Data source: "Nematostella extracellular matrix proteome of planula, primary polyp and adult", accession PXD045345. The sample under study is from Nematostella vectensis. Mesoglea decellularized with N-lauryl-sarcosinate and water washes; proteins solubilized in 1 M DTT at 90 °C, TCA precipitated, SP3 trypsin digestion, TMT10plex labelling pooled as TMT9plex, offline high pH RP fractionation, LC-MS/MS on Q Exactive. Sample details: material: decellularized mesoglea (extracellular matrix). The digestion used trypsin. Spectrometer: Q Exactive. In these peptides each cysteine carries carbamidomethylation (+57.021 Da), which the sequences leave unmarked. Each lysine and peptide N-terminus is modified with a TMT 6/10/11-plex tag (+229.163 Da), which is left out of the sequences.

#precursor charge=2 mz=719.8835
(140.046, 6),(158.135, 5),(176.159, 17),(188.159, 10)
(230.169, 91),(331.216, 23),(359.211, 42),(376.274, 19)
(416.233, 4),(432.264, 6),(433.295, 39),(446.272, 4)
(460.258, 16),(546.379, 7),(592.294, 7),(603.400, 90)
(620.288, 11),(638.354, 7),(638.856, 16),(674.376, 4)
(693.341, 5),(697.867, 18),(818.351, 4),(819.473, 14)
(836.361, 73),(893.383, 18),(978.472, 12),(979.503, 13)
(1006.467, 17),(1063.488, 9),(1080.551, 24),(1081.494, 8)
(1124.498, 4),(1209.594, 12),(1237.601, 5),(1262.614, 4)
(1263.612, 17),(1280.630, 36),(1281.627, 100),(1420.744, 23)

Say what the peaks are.
376.274: y1, 433.295: y2, 546.379: y3, 603.400: y4, 819.473: y6, 979.503: y7, 1080.551: y8, 359.211: b1, 460.258: b2, 620.288: b3, 836.361: b5, 893.383: b6, 1006.467: b7, 1063.488: b8, 818.351: b5-H2O, 331.216: a1, 432.264: a2, 592.294: a3, 978.472: a7, 230.169: whole tag

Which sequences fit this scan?
ETCTDGLGK, 99%

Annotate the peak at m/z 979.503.
The peak at m/z 979.503 is y7: the last 7 residues (CTDGLGK), charge 1+.

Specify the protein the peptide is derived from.
Major vault protein (NEMVEDRAFT_v1g238247, A7RH80), residues 245 to 253.

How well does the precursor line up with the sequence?
The computed m/z is 719.8842; the error is therefore -1.0 ppm.